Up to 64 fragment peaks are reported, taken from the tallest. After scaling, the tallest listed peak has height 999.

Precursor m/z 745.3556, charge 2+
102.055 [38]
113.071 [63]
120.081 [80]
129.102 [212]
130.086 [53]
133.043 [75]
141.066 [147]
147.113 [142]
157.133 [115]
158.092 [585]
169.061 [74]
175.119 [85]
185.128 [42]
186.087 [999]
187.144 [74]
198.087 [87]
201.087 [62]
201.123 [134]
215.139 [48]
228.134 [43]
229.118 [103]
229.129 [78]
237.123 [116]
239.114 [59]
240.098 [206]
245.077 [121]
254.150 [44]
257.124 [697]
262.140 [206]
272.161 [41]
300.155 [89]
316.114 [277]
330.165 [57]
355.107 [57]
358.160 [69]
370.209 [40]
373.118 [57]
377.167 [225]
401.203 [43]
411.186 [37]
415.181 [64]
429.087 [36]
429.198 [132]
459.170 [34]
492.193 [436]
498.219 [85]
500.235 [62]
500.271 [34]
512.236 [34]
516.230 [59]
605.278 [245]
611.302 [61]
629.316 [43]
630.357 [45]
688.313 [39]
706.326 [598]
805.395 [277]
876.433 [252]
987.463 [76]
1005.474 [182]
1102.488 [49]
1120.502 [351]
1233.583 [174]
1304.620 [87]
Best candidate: NAALDEAVTIDN(+0.98)DK
Assignment confidence: almost certain
Other contenders: none in contention
Precursor error: +1.5 ppm | Cleavages seen: 12 of 13 | From protein: Protein MGARP (MGARP, Q8TDB4) | Measured neutral mass: 1488.697 Da | Residues whose order the peaks leave open: N1-A2
Labelled peaks:
102.055 [38] E immonium
113.071 [63] ?
120.081 [80] ?
129.102 [212] y1-H2O+
130.086 [53] y1-NH3+
133.043 [75] ?
141.066 [147] ?
147.113 [142] y1+
157.133 [115] int(AL-CO)
158.092 [585] a2+
169.061 [74] b2-NH3+
175.119 [85] ?
185.128 [42] int(AL)
186.087 [999] b2+
187.144 [74] int(TI-CO)
198.087 [87] ?
201.087 [62] int(EA)
201.123 [134] int(VT)
215.139 [48] int(TI)
228.134 [43] ?
229.118 [103] int(LD)
229.129 [78] a3+
237.123 [116] ?
239.114 [59] b3-H2O+
240.098 [206] b3-NH3+
245.077 [121] int(DE)
254.150 [44] int(AVT-H2O)
257.124 [697] b3+
262.140 [206] y2+
272.161 [41] int(AVT)
300.155 [89] int(ALD)
316.114 [277] int(DEA)
330.165 [57] int(TID)
355.107 [57] ?
358.160 [69] int(LDE)
370.209 [40] b4+
373.118 [57] ?
377.167 [225] y3+
401.203 [43] int(EAVT)
411.186 [37] ?
415.181 [64] int(DEAV)
429.087 [36] ?
429.198 [132] int(ALDE)
459.170 [34] int(IDN(+0.98)D)
492.193 [436] y4+
498.219 [85] ?
500.235 [62] ?
500.271 [34] ?
512.236 [34] ?
516.230 [59] ?
605.278 [245] y5+
611.302 [61] ?
629.316 [43] ?
630.357 [45] ?
688.313 [39] y6-H2O+
706.326 [598] y6+
805.395 [277] y7+
876.433 [252] y8+
987.463 [76] y9-H2O+
1005.474 [182] y9+
1102.488 [49] y10-H2O+
1120.502 [351] y10+
1233.583 [174] y11+
1304.620 [87] y12+

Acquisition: The biological source of the sample is Homo sapiens. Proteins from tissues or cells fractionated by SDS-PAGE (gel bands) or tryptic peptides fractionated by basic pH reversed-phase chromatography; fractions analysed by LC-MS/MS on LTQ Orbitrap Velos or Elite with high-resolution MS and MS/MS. The sample: clinical group: histologically normal; time: adult; material: adrenal gland; extract: basic reversed-phase peptide fractionation; method: basic reversed-phase fractionation, LTQ Orbitrap Velos; fraction: 25. Fragmentation method: HCD.